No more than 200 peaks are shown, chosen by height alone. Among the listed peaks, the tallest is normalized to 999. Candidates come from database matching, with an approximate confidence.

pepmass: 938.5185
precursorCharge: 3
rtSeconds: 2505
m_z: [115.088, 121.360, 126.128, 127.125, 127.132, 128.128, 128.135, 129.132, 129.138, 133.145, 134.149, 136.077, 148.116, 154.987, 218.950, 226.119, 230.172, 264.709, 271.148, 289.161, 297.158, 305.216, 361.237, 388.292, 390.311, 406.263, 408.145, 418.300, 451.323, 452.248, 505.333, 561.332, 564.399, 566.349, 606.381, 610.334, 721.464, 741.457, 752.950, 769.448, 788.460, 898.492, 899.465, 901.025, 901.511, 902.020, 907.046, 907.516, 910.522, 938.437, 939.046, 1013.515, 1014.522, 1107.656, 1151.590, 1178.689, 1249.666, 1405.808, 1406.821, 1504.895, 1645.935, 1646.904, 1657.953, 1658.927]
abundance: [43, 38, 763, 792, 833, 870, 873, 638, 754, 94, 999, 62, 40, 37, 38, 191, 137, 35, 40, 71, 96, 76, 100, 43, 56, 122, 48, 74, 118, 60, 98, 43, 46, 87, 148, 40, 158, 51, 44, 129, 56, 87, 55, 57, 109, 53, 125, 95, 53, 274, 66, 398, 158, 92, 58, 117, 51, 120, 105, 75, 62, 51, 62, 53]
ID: (tmtpro)-TVTYEDPQAVGGLASALDNRK(tmtpro) [0.99]
Modified residues: a TMTpro tag on the N-terminus and a TMTpro tag on K21
Chemical formula: C110[13C]14H203N29[15N]4O40
Mass error: +4.3 ppm
Share of listed intensity explained: 81%
Source protein: TOM1-like protein 2 (Tom1l2, Q5SRX1)
Protein positions: 401-421
Protein's organism: Mus musculus
Neutral mass: 2812.534 Da
Identified fragments:
| m/z | ion |
|---|---|
| 126.13 | tag reporter |
| 127.13 | tag reporter |
| 127.13 | tag reporter |
| 128.13 | tag reporter |
| 128.14 | tag reporter |
| 129.13 | tag reporter |
| 129.14 | tag reporter |
| 133.15 | tag reporter |
| 134.15 | tag reporter |
| 136.08 | Y immonium |
| 226.12 | int(PQ) |
| 297.16 | int(PQA) |
| 305.22 | intact tag |
| 361.24 | y3++ |
| 406.26 | b1 |
| 408.15 | int(YED) |
| 451.32 | y1 |
| 505.33 | b2 |
| 606.38 | b3 |
| 721.46 | y3 |
| 752.95 | y12++ |
| 769.45 | b4 |
| 788.46 | y13++ |
| 898.49 | b5 |
| 901.03 | y15++ |
| 1013.52 | b6 |
| 1014.52 | b6 isotope |
| 1107.66 | y7 |
| 1178.69 | y8 |
| 1405.81 | y11 |
| 1406.82 | y11 isotope |
| 1504.90 | y12 |

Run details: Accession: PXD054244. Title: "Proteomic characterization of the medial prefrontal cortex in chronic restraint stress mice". In terms of species, the sample is from Mus musculus. The sample: material: medial prefrontal cortex. Digestion of the proteins employed trypsin. The mass spectrometer was Orbitrap Fusion Lumos.